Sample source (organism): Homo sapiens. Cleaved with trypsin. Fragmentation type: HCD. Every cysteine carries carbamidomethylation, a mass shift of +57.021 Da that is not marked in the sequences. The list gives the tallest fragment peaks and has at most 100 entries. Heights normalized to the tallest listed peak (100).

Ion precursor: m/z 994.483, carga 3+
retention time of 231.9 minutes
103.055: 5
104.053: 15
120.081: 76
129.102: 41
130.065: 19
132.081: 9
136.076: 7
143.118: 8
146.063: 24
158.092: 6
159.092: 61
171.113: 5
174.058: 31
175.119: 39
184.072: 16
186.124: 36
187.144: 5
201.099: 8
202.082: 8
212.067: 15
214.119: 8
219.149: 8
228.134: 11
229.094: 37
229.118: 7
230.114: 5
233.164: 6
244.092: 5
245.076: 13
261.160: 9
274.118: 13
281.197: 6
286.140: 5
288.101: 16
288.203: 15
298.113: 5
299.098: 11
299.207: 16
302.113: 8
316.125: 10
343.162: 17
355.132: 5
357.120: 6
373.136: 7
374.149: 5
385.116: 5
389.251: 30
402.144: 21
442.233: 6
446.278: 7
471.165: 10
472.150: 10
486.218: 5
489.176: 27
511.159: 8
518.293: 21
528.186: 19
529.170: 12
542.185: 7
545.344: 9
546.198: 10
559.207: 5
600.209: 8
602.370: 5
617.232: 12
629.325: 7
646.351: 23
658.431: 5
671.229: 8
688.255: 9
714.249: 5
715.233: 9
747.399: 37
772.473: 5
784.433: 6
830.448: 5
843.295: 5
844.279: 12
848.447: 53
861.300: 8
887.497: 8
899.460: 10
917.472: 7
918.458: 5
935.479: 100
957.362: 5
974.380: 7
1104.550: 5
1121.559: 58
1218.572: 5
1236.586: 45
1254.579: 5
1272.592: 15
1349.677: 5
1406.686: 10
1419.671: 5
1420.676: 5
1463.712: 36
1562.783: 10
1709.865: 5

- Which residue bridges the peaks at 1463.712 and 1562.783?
  The difference is 99.071, which corresponds to valine (V), residue mass 99.068.

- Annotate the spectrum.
  y1+ +R = 175.12, y2+ +L = 288.20, y3+ +T = 389.25, y4+ +E = 518.29, y5+ +Q = 646.35, y6+ +T = 747.40, y7+ +T = 848.45, y8+ +S = 935.48, y9+ +W = 1121.56, y10+ +D = 1236.59, y11+ +L = 1349.68, y12+ +G = 1406.69, y13+ +G = 1463.71, y14+ +V = 1562.78, b1+ +[Acetyl]-M = 174.06, b2+ +N = 288.10, b3+ +N = 402.14, b4+ +S = 489.18, b5+ +G = 546.20, b6+ +A = 617.23, b8+ +DE = 861.30, b9+ +I = 974.38, b12+ +GKL = 1272.59, y1-NH3+ = 158.09, y3-H2O++ = 186.12, y5-NH3+ = 629.33, y8-H2O+ = 917.47, y8-NH3+ = 918.46, y10-H2O+ = 1218.57, b3-NH3+ = 385.12, b4-H2O+ = 471.17, b4-NH3+ = 472.15, b5-H2O+ = 528.19, b5-NH3+ = 529.17, b6-NH3+ = 600.21, b7-H2O+ = 714.25, b7-NH3+ = 715.23, b8-H2O+ = 843.30, b8-NH3+ = 844.28, b9-NH3+ = 957.36, b12-H2O+ = 1254.58, a1+ = 146.06, a3+ = 374.15, int(IG-CO) = 143.12, int(IG) = 171.11, int(NS-H2O) = 184.07, int(NN-CO) = 201.10, int(NS) = 202.08, int(VGG) = 214.12, int(GGL) = 228.13, int(NN) = 229.09, int(LD) = 229.12, int(TQ) = 230.11, int(LF-CO) = 233.16, int(GAD) = 244.09, int(DE) = 245.08, int(LF) = 261.16, int(WS) = 274.12, int(GLD) = 286.14, int(NNS-H2O) = 298.11, int(IGK) = 299.21, int(DW) = 302.11, int(NNS) = 316.13, int(GGLD) = 343.16, int(GADE) = 373.14, int(GKLF) = 446.28, imm. M = 104.05, imm. F = 120.08, imm. W = 159.09

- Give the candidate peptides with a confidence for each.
  [Acetyl]-MNNSGADEIGKLFVGGLDWSTTQETLR, probability 99%

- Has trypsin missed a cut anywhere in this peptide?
  No cut occurred after K11, so the count is 1.

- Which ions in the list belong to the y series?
  y1, y2, y3, y4, y5, y6, y7, y8, y9, y10, y11, y12, y13 and y14.

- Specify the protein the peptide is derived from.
  DAZ-associated protein 1 (DAZAP1, Q96EP5), residues 1 to 27.